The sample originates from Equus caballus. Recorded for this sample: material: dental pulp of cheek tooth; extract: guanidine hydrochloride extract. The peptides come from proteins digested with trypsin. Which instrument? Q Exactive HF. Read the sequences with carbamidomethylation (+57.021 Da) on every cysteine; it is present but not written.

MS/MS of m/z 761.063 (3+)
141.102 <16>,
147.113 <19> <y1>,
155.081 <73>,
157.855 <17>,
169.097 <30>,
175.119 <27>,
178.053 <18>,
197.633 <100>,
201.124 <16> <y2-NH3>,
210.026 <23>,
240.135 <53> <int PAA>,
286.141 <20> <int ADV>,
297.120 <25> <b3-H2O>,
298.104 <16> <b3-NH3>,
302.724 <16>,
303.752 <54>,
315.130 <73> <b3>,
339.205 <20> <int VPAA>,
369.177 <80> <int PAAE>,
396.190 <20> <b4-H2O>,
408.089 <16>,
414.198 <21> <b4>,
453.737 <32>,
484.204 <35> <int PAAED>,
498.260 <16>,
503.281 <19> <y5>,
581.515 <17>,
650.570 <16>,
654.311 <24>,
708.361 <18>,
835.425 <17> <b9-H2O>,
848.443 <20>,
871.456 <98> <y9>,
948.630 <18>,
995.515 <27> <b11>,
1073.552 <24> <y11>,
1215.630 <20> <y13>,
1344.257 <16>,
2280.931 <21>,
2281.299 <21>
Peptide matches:
1. QADVPAAVTAAAAATTPAAEDVAAK | high
PTMs: none | Formula: C97H161N27O36 | Intensity explained: 50% | Backbone bonds with an ion: 8 of 24 | From protein: Neuromodulin (GAP43, A0A5F5PTB2) | Neutral mass: 2280.167 Da